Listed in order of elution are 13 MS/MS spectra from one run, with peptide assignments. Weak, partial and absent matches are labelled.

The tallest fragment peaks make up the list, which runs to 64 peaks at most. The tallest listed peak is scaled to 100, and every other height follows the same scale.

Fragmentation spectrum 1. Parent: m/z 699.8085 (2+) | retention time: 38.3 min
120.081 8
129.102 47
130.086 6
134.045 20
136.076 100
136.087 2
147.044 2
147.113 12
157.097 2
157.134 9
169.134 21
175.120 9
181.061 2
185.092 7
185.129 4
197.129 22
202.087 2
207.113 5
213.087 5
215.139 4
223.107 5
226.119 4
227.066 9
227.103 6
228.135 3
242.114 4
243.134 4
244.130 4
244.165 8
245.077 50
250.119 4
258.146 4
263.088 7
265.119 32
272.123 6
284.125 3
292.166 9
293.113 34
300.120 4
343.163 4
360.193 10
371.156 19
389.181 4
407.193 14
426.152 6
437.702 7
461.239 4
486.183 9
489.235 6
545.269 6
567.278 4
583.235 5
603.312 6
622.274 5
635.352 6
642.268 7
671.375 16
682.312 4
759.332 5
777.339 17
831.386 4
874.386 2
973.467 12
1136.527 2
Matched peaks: 134.045 [y1 +D] | 263.088 [y2 +E] | 426.152 [y3 +Y] | 622.274 [y5 +PV] | 292.166 [b2 +YK] | 407.193 [b3 +D] | 777.339 [b7] | 437.702 [b8++ +P] | 973.467 [b9 +V] | 1136.527 [b10 +Y] | 245.077 [y2-H2O] | 759.332 [b7-H2O] | 242.114 [internal-PSG] | 284.125 [internal-GEP] | 300.120 [internal-DPS] | 360.193 [internal-PVY] | 371.156 [internal-PSGE] | 489.235 [internal-EPVY] | 567.278 [internal-PSGEPV] | 136.076 [imm(Y)]
Best candidate: YKDPSGEPVYED
Chance of being right: 99%

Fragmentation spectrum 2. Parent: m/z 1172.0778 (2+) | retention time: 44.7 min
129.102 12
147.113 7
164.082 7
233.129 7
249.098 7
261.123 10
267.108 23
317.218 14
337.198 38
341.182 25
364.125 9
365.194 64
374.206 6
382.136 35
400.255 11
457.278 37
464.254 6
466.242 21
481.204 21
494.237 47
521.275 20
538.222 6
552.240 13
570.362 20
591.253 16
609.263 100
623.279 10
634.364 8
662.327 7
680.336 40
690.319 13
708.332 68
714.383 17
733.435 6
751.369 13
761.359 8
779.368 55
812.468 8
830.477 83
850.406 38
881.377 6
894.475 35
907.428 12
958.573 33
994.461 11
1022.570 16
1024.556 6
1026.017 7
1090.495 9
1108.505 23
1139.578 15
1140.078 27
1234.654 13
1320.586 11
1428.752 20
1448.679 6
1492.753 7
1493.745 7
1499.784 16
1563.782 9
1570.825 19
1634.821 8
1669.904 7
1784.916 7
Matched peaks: 147.113 [y1 +K] | 317.218 [y3 +GL] | 464.254 [y4 +M[Oxidation]] | 521.275 [y5 +G] | 634.364 [y6 +L] | 894.475 [y8 +PY] | 1022.570 [y9 +K] | 1234.654 [y11 +PD] | 1492.753 [y14 +GSN] | 1563.782 [y15 +A] | 1634.821 [y16 +A] | 365.194 [b4] | 494.237 [b5 +E] | 609.263 [b6 +D] | 708.332 [b7 +V] | 779.368 [b8 +A] | 850.406 [b9 +A] | 907.428 [b10 +G] | 994.461 [b11 +S] | 1108.505 [b12 +N] | 1320.586 [b14 +PD] | 1448.679 [b15 +K] | 129.102 [y1-H2O] | 400.255 [y4-CH4SO] | 457.278 [y5-CH4SO] | 570.362 [y6-CH4SO] | 830.477 [y8-CH4SO] | 958.573 [y9-CH4SO] | 1428.752 [y14-CH4SO] | 1499.784 [y15-CH4SO] | 1570.825 [y16-CH4SO] | 1784.916 [y18-CH4SO] | 591.253 [b6-H2O] | 690.319 [b7-H2O] | 761.359 [b8-H2O] | 1090.495 [b12-H2O] | 337.198 [a4] | 466.242 [a5] | 680.336 [a7] | 751.369 [a8] | 1139.578 [precursor-CH4SO++] | 233.129 [internal-PY-CO] | 249.098 [internal-HE-H2O] | 261.123 [internal-PY] | 267.108 [internal-HE] | 341.182 [internal-PDK] | 364.125 [internal-HED-H2O] | 374.206 [internal-PYL] | 382.136 [internal-HED] | 481.204 [internal-VHED] | 714.383 [internal-PDKPYL] | 1140.078 [precursor-CH4SO++ isotope] | 1493.745 [y14 isotope]
Best candidate: AGVHEDVAAGSNPDKPYLGM[Oxidation]GLK picked at isotope +1
Chance of being right: 99%

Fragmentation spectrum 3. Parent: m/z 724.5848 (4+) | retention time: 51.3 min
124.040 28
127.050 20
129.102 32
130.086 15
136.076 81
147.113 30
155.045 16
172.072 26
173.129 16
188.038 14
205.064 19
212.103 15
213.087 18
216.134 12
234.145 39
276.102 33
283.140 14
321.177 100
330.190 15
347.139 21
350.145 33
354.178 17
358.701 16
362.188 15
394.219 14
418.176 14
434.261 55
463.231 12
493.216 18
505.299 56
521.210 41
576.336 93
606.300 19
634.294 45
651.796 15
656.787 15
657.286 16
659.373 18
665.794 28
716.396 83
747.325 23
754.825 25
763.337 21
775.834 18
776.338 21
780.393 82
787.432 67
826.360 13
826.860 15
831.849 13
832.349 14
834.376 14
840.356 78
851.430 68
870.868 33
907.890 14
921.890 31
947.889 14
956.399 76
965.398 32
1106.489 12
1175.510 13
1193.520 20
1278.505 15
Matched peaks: 147.113 [y1 +K] | 234.145 [y2 +S] | 321.177 [y3 +S] | 434.261 [y4 +L] | 505.299 [y5 +A] | 576.336 [y6 +A] | 362.188 [y7++ +M[Oxidation]] | 780.393 [y8 +G] | 851.430 [y9 +A] | 172.072 [b2 +GN] | 521.210 [b5 +PDH] | 634.294 [b6 +I] | 763.337 [b7 +E] | 834.376 [b8 +A] | 1106.489 [b11 +SNA] | 1193.520 [b12 +S] | 665.794 [b13++ +H] | 747.325 [b14++ +Y] | 775.834 [b15++ +G] | 840.356 [b16++ +E] | 921.890 [b17++ +Y] | 965.398 [b18++ +S] | 129.102 [y1-H2O] | 130.086 [y1-NH3] | 216.134 [y2-H2O] | 659.373 [y7-CH4SO] | 330.190 [y7-CH4SO++] | 716.396 [y8-CH4SO] | 787.432 [y9-CH4SO] | 155.045 [b2-NH3] | 1175.510 [b12-H2O] | 656.787 [b13-H2O++] | 657.286 [b13-NH3++] | 831.849 [b16-NH3++] | 956.399 [b18-H2O++] | 493.216 [a5] | 606.300 [a6] | 205.064 [internal-GM[Oxidation]] | 212.103 [internal-NP] | 213.087 [internal-PD] | 276.102 [internal-AGM[Oxidation]] | 347.139 [internal-AGM[Oxidation]A] | 350.145 [internal-PDH] | 463.231 [internal-PDHI] | 136.076 [imm(Y)] | 776.338 [b15++ isotope] | 832.349 [b16-NH3++ isotope]
Best candidate: GNPDHIEASNASHYGEYSIAGM[Oxidation]AALSSK picked at isotope +2
Chance of being right: 99%

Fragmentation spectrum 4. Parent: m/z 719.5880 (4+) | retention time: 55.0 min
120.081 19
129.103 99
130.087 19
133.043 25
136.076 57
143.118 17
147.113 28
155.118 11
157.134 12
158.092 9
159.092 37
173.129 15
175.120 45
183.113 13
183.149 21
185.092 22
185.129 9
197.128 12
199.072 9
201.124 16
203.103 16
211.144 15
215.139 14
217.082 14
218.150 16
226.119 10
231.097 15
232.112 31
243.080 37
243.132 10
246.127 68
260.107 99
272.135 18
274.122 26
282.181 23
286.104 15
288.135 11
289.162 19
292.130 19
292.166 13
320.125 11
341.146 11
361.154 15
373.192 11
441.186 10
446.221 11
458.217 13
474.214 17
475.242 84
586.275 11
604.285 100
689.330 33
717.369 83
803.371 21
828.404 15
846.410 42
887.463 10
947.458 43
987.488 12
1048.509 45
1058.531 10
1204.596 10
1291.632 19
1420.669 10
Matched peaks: 175.120 [y1 +R] | 289.162 [y2 +N] | 475.242 [y3 +W] | 604.285 [y4 +E] | 717.369 [y5 +I] | 846.410 [y6 +E] | 947.458 [y7 +T] | 1048.509 [y8 +T] | 1204.596 [y10 +GV] | 1291.632 [y11 +S] | 1420.669 [y12 +E] | 260.107 [b2 +VC[Carbamidomethyl]] | 373.192 [b3 +L] | 158.092 [y1-NH3] | 272.135 [y2-NH3] | 458.217 [y3-NH3] | 586.275 [y4-H2O] | 828.404 [y6-H2O] | 232.112 [a2] | 173.129 [internal-LS-CO] | 183.113 [internal-LS-H2O] | 185.092 [internal-TT-H2O] | 199.072 [internal-SE-H2O] | 201.124 [internal-LS] | 203.103 [internal-TT] | 217.082 [internal-SE] | 231.097 [internal-TE] | 246.127 [internal-C[Carbamidomethyl]L-CO] | 274.122 [internal-C[Carbamidomethyl]L] | 292.166 [internal-YK] | 361.154 [internal-C[Carbamidomethyl]LS] | 133.043 [imm(C(cam))] | 136.076 [imm(Y)] | 159.092 [imm(W)]
Best candidate: VC[Carbamidomethyl]LSSEYKEDNKESGVTTEIEWNR picked at isotope +2
Chance of being right: 90%
Alternatives: VC[Carbamidomethyl]LSSEYKEDN[Deamidated]KESGVTTEIEWNR picked at isotope +1 5%
The extra dalton could be deamidation or an isotope peak.

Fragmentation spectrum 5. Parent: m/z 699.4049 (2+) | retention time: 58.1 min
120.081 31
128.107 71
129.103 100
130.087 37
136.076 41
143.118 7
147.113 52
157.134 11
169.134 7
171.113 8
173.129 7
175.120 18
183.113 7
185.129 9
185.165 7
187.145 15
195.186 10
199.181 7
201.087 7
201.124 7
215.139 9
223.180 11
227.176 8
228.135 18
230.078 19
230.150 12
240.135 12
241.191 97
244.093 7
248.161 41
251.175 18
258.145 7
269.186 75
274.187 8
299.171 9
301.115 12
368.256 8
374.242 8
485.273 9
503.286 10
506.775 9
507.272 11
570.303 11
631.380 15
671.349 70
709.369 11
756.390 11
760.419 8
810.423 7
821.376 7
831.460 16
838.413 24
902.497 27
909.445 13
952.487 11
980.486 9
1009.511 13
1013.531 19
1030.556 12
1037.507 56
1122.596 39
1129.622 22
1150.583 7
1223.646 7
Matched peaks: 147.113 [y1 +K] | 374.242 [y3 +NI] | 503.286 [y4 +E] | 631.380 [y5 +K] | 760.419 [y6 +E] | 831.460 [y7 +A] | 902.497 [y8 +A] | 1030.556 [y9 +Q] | 1129.622 [y10 +V] | 269.186 [b2 +[Acetyl]-LL] | 368.256 [b3 +V] | 129.103 [y1-H2O] | 130.087 [y1-NH3] | 485.273 [y4-H2O] | 1013.531 [y9-NH3] | 506.775 [y9-H2O++] | 507.272 [y9-NH3++] | 251.175 [b2-H2O] | 128.107 [a1] | 241.191 [a2] | 201.087 [internal-AE] | 228.135 [internal-VQ] | 230.150 [internal-EK-CO] | 240.135 [internal-EK-H2O] | 244.093 [internal-EN] | 258.145 [internal-EK] | 299.171 [internal-VQA]
Best candidate: [Acetyl]-LLVQAAEKENIK
Chance of being right: 65%

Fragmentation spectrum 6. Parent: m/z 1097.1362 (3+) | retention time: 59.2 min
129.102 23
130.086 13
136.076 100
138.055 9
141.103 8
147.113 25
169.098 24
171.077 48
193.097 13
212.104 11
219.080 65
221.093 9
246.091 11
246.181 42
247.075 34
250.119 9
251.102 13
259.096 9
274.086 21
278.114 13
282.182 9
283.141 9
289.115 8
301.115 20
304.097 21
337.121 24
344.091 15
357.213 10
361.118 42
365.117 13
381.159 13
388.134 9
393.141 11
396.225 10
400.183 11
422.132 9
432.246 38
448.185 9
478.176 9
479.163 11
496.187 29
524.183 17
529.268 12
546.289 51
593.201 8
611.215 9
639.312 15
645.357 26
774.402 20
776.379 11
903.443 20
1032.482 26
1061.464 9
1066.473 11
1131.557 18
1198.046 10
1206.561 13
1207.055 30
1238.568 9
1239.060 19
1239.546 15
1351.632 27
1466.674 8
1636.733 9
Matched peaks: 147.113 [y1 +K] | 246.181 [y2 +V] | 432.246 [y4 +GE] | 546.289 [y5 +N] | 645.357 [y6 +V] | 774.402 [y7 +E] | 903.443 [y8 +E] | 1032.482 [y9 +E] | 1131.557 [y10 +V] | 1351.632 [y12 +GY] | 1466.674 [y13 +D] | 247.075 [b2 +DM] | 304.097 [b3 +G] | 361.118 [b4 +G] | 524.183 [b5 +Y] | 611.215 [b6 +S] | 129.102 [y1-H2O] | 130.086 [y1-NH3] | 357.213 [y3-H2O] | 529.268 [y5-NH3] | 1636.733 [y15-CH4SO] | 593.201 [b6-H2O] | 219.080 [a2] | 496.187 [a5] | 141.103 [internal-PA-CO] | 169.098 [internal-PA] | 193.097 [internal-GY-CO] | 212.104 [internal-NP] | 221.093 [internal-GY] | 246.091 [internal-MGG] | 251.102 [internal-YS] | 278.114 [internal-GGY] | 282.182 [internal-PAI] | 283.141 [internal-NPA] | 289.115 [internal-SSN] | 301.115 [internal-NGE] | 388.134 [internal-EEE] | 396.225 [internal-NPAI] | 400.183 [internal-EVNG] | 639.312 [internal-PAINQD] | 136.076 [imm(Y)]
Best candidate: DMGGYSSNPAINQDHSM[Oxidation]DGYVEEEVNGEVK picked at isotope +2
Chance of being right: 90%

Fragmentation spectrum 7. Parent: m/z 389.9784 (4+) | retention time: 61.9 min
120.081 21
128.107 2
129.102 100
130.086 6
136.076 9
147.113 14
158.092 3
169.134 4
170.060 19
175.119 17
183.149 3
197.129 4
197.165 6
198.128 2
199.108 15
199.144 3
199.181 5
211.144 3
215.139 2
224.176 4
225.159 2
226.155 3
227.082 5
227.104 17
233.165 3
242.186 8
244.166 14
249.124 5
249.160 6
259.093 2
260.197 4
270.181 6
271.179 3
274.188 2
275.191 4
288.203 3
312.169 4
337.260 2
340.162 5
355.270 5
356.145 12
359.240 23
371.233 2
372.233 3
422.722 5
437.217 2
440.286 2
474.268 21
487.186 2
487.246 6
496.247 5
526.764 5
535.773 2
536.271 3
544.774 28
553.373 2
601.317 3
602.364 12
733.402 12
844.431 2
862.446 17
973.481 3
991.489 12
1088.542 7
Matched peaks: 175.119 [y1 +R] | 288.203 [y2 +L] | 359.240 [y3 +A] | 474.268 [y4 +D] | 602.364 [y5 +K] | 733.402 [y6 +M] | 862.446 [y7 +E] | 991.489 [y8 +E] | 496.247 [y8++] | 1088.542 [y9 +P] | 544.774 [y9++] | 601.317 [y10++ +L] | 355.270 [b3 +ILK] | 158.092 [y1-NH3] | 271.179 [y2-NH3] | 844.431 [y7-H2O] | 422.722 [y7-H2O++] | 973.481 [y8-H2O] | 487.246 [y8-H2O++] | 535.773 [y9-H2O++] | 337.260 [b3-H2O] | 169.134 [b3-H2O++] | 199.181 [a2] | 356.145 [internal-PEE] | 487.186 [internal-PEEM] | 536.271 [y9-H2O++ isotope]
Best candidate: ILKLPEEMKDALR picked at isotope +1
Chance of being right: 95%

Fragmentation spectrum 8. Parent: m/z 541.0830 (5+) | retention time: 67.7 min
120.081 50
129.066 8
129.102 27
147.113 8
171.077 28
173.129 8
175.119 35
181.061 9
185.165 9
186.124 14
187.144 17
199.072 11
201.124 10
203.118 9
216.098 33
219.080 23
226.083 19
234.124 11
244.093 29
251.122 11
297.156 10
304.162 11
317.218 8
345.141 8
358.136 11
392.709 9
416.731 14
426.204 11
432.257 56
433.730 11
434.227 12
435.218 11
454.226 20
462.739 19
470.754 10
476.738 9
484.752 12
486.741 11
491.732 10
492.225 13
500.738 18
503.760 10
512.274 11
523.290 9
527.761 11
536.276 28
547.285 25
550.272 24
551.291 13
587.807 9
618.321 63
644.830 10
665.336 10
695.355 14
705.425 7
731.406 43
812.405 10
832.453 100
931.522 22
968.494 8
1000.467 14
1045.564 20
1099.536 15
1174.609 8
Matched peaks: 175.119 [y1 +R] | 304.162 [y2 +E] | 432.257 [y3 +K] | 547.285 [y4 +D] | 618.321 [y5 +A] | 731.406 [y6 +L] | 832.453 [y7 +T] | 416.731 [y7++] | 931.522 [y8 +V] | 1045.564 [y9 +N] | 523.290 [y9++] | 1174.609 [y10 +E] | 587.807 [y10++] | 644.830 [y11++ +N] | 695.355 [y12++ +T] | 551.291 [b5] | 665.336 [b6 +N] | 812.405 [b7 +F] | 1000.467 [b9 +MG] | 500.738 [b9++] | 1099.536 [b10 +V] | 550.272 [b10++] | 491.732 [b9-H2O++] | 492.225 [b9-NH3++] | 173.129 [internal-VT-CO] | 186.124 [internal-GK] | 201.124 [internal-VT] | 216.098 [internal-TN] | 226.083 [internal-NE-H2O] | 244.093 [internal-NE] | 345.141 [internal-TNE] | 358.136 [internal-NEN] | 120.081 [imm(F)]
Best candidate: HGKDINFMGVIVTNENVTLADKER picked at isotope +1
Chance of being right: 99%

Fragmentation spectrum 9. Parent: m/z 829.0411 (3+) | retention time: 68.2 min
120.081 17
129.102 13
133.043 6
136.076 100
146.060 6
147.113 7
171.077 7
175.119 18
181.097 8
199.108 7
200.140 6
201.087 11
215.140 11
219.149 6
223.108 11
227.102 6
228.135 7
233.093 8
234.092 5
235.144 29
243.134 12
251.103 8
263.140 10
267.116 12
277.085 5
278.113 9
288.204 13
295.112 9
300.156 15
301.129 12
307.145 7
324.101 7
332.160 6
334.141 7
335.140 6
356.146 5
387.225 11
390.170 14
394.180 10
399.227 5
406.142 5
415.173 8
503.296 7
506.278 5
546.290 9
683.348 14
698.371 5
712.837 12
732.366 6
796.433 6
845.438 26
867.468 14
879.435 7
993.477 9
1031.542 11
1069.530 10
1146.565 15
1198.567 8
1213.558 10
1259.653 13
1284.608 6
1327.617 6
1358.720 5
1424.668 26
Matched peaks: 175.119 [y1 +R] | 288.204 [y2 +L] | 546.290 [y4 +EE] | 683.348 [y5 +H] | 796.433 [y6 +L] | 867.468 [y7 +A] | 1069.530 [y9 +SD] | 1198.567 [y10 +E] | 1327.617 [y11 +E] | 1424.668 [y12 +P] | 712.837 [y12++] | 243.134 [b2 +LE] | 390.170 [b3 +M[Oxidation]] | 215.140 [a2] | 181.097 [internal-TP-H2O] | 199.108 [internal-TP] | 227.102 [internal-PE] | 235.144 [internal-VY-CO] | 263.140 [internal-VY] | 267.116 [internal-M[Oxidation]F-CO] | 277.085 [internal-EM[Oxidation]] | 295.112 [internal-M[Oxidation]F] | 300.156 [internal-DAL] | 324.101 [internal-YC[Carbamidomethyl]] | 356.146 [internal-PEE] | 394.180 [internal-M[Oxidation]FV] | 120.081 [imm(F)] | 133.043 [imm(C(cam))] | 136.076 [imm(Y)]
Best candidate: LEM[Oxidation]FVYC[Carbamidomethyl]TPEESDALHEELR picked at isotope +1
Chance of being right: 99%

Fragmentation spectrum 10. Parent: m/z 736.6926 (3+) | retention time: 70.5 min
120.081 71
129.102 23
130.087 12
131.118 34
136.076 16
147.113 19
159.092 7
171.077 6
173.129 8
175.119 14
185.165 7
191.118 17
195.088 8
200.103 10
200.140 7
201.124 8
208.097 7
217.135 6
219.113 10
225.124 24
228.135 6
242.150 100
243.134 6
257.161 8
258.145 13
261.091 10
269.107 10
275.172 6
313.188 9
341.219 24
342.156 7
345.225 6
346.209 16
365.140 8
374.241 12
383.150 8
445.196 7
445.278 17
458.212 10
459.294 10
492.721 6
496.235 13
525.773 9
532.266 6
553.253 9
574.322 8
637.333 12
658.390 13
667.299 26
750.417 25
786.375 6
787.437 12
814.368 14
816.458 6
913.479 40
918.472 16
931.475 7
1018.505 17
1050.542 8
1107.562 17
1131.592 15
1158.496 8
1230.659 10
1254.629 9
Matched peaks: 147.113 [y1 +K] | 275.172 [y2 +Q] | 346.209 [y3 +A] | 459.294 [y4 +L] | 658.390 [y6 +AQ] | 787.437 [y7 +E] | 918.472 [y8 +M] | 269.107 [b2 +HM] | 383.150 [b3 +N] | 496.235 [b4 +I] | 553.253 [b5 +G] | 667.299 [b6 +N] | 814.368 [b7 +F] | 458.212 [b8++ +T] | 129.102 [y1-H2O] | 130.087 [y1-NH3] | 257.161 [y2-H2O] | 258.145 [y2-NH3] | 365.140 [b3-H2O] | 492.721 [b9-H2O++] | 1158.496 [b11-H2O] | 786.375 [a7] | 313.188 [internal-AQL] | 120.081 [imm(F)]
Best candidate: HMNIGNFTSSSIMEAQLAQK picked at isotope +1
Chance of being right: 99%

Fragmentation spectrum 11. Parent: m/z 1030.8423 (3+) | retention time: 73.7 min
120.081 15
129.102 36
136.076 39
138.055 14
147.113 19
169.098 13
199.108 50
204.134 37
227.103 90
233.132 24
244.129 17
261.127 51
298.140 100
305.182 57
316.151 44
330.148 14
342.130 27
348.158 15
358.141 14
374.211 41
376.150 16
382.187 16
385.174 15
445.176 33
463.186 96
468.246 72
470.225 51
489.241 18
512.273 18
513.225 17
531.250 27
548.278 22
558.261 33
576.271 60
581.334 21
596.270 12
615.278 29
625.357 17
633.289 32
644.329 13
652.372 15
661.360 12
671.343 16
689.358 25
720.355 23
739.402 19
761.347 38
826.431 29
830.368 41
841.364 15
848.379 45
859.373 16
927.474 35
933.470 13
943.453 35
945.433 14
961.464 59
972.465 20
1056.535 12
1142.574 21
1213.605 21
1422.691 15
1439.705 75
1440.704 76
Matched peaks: 147.113 [y1 +K] | 204.134 [y2 +G] | 305.182 [y3 +T] | 468.246 [y4 +Y] | 581.334 [y5 +I] | 652.372 [y6 +A] | 739.402 [y7 +S] | 826.431 [y8 +S] | 927.474 [y9 +T] | 1142.574 [y11 +SQ] | 1213.605 [y12 +A] | 1439.705 [y14 +PE] | 720.355 [y14++] | 316.151 [b3 +DSI] | 463.186 [b4 +M[Oxidation]] | 576.271 [b5 +L] | 689.358 [b6 +L] | 129.102 [y1-H2O] | 298.140 [b3-H2O] | 445.176 [b4-H2O] | 512.273 [b5-CH4SO] | 558.261 [b5-H2O] | 625.357 [b6-CH4SO] | 671.343 [b6-H2O] | 548.278 [a5] | 661.360 [a6] | 199.108 [internal-PE-CO] | 227.103 [internal-PE] | 233.132 [internal-IM[Oxidation]-CO] | 244.129 [internal-DK] | 261.127 [internal-IM[Oxidation]] | 330.148 [internal-SIM[Oxidation]-H2O] | 342.130 [internal-PED] | 348.158 [internal-SIM[Oxidation]] | 374.211 [internal-IM[Oxidation]L] | 385.174 [internal-PEAS] | 470.225 [internal-PEDK] | 633.289 [internal-PEDKY] | 761.347 [internal-PEDKYQ] | 136.076 [imm(Y)] | 1440.704 [y14 isotope]
Best candidate: DSIM[Oxidation]LLPEDKYQSIPEASQTSSAIYTGK picked at isotope +2
Chance of being right: 98%

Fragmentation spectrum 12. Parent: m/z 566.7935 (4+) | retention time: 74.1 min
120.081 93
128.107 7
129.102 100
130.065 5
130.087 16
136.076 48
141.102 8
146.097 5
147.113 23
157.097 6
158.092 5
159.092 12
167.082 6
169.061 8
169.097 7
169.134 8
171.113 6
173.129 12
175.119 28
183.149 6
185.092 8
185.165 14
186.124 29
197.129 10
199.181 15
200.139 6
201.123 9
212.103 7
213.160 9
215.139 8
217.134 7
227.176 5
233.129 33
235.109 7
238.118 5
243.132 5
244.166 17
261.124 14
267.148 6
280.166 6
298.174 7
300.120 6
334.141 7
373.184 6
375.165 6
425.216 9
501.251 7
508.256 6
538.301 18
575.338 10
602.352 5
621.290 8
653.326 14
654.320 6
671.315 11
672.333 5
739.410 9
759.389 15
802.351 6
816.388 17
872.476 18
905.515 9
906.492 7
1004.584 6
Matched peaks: 175.119 [y1 +R] | 425.216 [y3 +SY] | 538.301 [y4 +I] | 653.326 [y5 +D] | 816.388 [y6 +Y] | 501.251 [y8++ +GK] | 158.092 [y1-NH3] | 621.290 [y10-H2O++] | 243.132 [b4-H2O++] | 120.081 [imm(F)] | 136.076 [imm(Y)]
Best candidate: YKNPFQLLEEGKYDISYR picked at isotope +1
Chance of being right: 90%

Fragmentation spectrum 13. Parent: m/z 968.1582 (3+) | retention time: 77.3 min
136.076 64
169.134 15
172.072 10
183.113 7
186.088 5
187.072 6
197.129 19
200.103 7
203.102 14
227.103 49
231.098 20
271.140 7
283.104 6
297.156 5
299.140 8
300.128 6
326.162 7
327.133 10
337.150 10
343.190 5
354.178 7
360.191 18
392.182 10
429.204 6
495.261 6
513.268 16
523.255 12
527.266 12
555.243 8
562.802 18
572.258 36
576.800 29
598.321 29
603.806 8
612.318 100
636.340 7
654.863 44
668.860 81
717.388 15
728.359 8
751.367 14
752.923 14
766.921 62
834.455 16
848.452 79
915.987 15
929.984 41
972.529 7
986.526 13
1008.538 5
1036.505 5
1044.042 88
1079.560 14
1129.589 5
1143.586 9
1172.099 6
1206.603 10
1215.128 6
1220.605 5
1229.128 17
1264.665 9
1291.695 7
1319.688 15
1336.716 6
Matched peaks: 343.190 [b2 +WR] | 572.258 [b4 +ND] | 728.359 [b5 +R] | 429.204 [b6++ +E] | 527.266 [b8++ +PV] | 576.800 [b9++ +V] | 612.318 [b10++ +A] | 1336.716 [b11 +I] | 668.860 [b11++] | 717.388 [b12++ +P] | 766.921 [b13++ +V] | 848.452 [b14++ +Y] | 929.984 [b15++ +Y] | 986.526 [b16++ +L] | 1044.042 [b17++ +D] | 1079.560 [b18++ +A] | 1143.586 [b19++ +Q] | 1172.099 [b20++ +G] | 1229.128 [b21++ +N] | 227.103 [y2-H2O] | 326.162 [b2-NH3] | 1036.505 [b8-NH3] | 1206.603 [b10-NH3] | 603.806 [b10-NH3++] | 1319.688 [b11-NH3] | 1220.605 [b21-NH3++] | 169.134 [internal-PV-CO] | 172.072 [internal-GN] | 186.088 [internal-QG] | 187.072 [internal-DA] | 197.129 [internal-PV] | 200.103 [internal-AQ] | 203.102 [internal-TE-CO] | 231.098 [internal-TE] | 271.140 [internal-GNV] | 299.140 [internal-YY-CO] | 327.133 [internal-YY] | 360.191 [internal-PVY] | 392.182 [internal-YLD] | 523.255 [internal-PVYY] | 555.243 [internal-YYLD] | 636.340 [internal-PVYYL] | 751.367 [internal-PVYYLD] | 136.076 [imm(Y)]
Best candidate: WRNDREPVVAIPVYYLDAQGNVTEP picked at isotope +1
Chance of being right: 99%

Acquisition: Sample organism: Treponema denticola ATCC 35405. Recorded for this sample: strain: ATCC 35405. Protease used: trypsin. Mass spectrometer Q Exactive, fragmentation HCD.